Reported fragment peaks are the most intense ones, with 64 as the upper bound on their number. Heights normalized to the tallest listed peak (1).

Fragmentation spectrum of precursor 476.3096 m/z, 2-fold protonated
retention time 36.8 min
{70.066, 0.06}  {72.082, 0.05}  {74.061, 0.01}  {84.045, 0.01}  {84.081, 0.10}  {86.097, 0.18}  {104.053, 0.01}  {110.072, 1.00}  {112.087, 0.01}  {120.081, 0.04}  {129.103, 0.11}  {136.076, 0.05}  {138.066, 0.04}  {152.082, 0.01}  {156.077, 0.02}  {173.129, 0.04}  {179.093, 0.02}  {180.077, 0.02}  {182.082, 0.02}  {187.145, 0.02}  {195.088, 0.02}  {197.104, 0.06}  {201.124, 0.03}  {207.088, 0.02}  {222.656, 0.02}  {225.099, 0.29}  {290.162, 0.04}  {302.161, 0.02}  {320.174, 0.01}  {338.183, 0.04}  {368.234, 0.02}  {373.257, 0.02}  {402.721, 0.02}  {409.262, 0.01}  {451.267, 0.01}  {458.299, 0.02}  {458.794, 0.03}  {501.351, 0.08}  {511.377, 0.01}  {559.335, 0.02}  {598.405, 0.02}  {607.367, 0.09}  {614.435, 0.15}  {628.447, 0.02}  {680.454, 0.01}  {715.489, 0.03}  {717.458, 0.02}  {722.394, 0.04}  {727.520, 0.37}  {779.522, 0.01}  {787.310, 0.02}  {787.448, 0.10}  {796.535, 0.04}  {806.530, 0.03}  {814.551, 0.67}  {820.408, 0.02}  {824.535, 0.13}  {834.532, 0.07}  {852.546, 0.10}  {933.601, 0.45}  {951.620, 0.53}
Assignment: HSLLKRVV
Match confidence: 0.99
PTMs: none; Calculated mass: 950.6025 Da; Precursor error: +2.2 ppm; Backbone bonds with an ion: 7 of 7; Source protein: Protein virilizer homolog (VIRMA, Q69YN4)
Matched peaks: 110.072 = H immonium, 814.551 = y7, 727.520 = y6, 225.099 = b2, 86.097 = L/I immonium, 614.435 = y5, 84.081 = K-17 immonium, 501.351 = y4, 834.532 = b7, 197.104 = a2, 72.082 = V immonium, 173.129 = int. SL-28, 796.535 = y7-18, 338.183 = b3, 201.124 = int. SL, 373.257 = y3, 207.088 = b2-18, 368.234 = b6^2, 717.458 = b6-18, 451.267 = b4, 112.087 = R-17 immonium, 320.174 = b3-18

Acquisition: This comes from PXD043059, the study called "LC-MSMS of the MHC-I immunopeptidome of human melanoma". The biological material was derived from Homo sapiens. The peptides went into the measurement without being digested by a protease. What were the spectra measured on? orbitrap.